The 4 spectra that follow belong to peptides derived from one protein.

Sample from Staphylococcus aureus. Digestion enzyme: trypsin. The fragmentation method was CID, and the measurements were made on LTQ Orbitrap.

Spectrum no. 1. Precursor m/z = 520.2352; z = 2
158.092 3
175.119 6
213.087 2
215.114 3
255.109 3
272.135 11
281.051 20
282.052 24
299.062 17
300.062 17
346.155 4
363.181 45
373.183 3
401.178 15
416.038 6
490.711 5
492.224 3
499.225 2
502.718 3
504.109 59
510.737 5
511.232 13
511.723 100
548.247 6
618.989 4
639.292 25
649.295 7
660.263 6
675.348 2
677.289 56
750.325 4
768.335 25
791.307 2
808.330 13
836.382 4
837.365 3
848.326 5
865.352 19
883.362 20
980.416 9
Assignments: 175.119 y1 +R | 363.181 y3 +MG | 492.224 y4 +E | 639.292 y5 +F | 768.335 y6 +E | 883.362 y7 +D | 272.135 b2 +RD | 401.178 b3 +E | 548.247 b4 +F | 677.289 b5 +E | 808.330 b6 +M | 865.352 b7 +G | 158.092 y1-17 | 215.114 y2-17 | 346.155 y3-17 | 750.325 y6-18 | 255.109 b2-17 | 660.263 b5-17 | 791.307 b6-17 | 848.326 b7-17 | 373.183 a3 | 649.295 a5 | 511.232 p-18^2+ | 511.723 p-17^2+
Ranked matches:
* RDEFEMGR, probability 99%

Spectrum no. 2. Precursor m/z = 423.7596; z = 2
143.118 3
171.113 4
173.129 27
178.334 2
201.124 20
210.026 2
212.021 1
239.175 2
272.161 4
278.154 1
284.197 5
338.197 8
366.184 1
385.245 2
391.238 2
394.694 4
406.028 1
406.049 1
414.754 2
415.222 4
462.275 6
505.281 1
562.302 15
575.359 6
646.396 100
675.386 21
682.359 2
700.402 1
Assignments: 391.238 y3 +MIK | 462.275 y4 +A | 575.359 y5 +L | 646.396 y6 +A | 201.124 b2 +SI | 272.161 b3 +A | 385.245 b4 +L | 700.402 b7 +AMI | 173.129 a2 | 414.754 p-18^2+
Ranked matches:
* SIALAMIK, probability 99%

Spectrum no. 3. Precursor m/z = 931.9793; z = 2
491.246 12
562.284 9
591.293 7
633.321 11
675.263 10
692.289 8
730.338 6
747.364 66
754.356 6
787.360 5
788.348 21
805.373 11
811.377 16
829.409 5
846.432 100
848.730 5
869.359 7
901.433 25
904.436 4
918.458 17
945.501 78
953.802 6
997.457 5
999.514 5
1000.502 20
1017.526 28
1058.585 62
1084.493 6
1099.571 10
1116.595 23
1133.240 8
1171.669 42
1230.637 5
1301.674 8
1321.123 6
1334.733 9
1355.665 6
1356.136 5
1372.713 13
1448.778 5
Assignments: 491.246 y4 | 562.284 y5 +A | 633.321 y6 +A | 747.364 y7 +N | 846.432 y8 +V | 945.501 y9 +V | 1058.585 y10 +L | 1171.669 y11 +L | 1334.733 y12 +Y | 1448.778 y13 +N | 692.289 b6 | 805.373 b7 +L | 918.458 b8 +L | 1017.526 b9 +V | 1116.595 b10 +V | 1230.637 b11 +N | 1301.674 b12 +A | 1372.713 b13 +A | 730.338 y7-17 | 829.409 y8-17 | 675.263 b6-17 | 787.360 b7-18 | 788.348 b7-17 | 901.433 b8-17 | 999.514 b9-18 | 1000.502 b9-17 | 1099.571 b10-17
Ranked matches:
* LADDNYLLVVNAANTEK, probability 99%

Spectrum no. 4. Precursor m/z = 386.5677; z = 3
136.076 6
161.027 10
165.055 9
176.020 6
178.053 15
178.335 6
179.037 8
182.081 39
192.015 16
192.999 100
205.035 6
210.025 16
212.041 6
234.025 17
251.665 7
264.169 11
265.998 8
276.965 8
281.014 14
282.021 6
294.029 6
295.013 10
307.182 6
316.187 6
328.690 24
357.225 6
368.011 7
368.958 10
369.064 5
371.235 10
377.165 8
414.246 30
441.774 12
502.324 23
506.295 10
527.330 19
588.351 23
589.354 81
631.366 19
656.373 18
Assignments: 502.324 y4 | 251.665 y4^2+ | 631.366 y5 +E | 316.187 y5^2+ | 357.225 b3 +RTV | 414.246 b4 +G | 527.330 b5 +L | 264.169 b5^2+ | 656.373 b6 +E | 328.690 b6^2+ | 441.774 b8^2+ +LL | 506.295 b9^2+ +E | 307.182 y5-18^2+
Ranked matches:
* RTVGLELLEK, probability 99%

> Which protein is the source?
Aminomethyltransferase (gcvT, P64224).

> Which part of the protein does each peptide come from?
LADDNYLLVVNAANTEK (106-122), RTVGLELLEK (284-293), SIALAMIK (325-332), RDEFEMGR (333-340).

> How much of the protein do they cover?
43/363 residues (12%).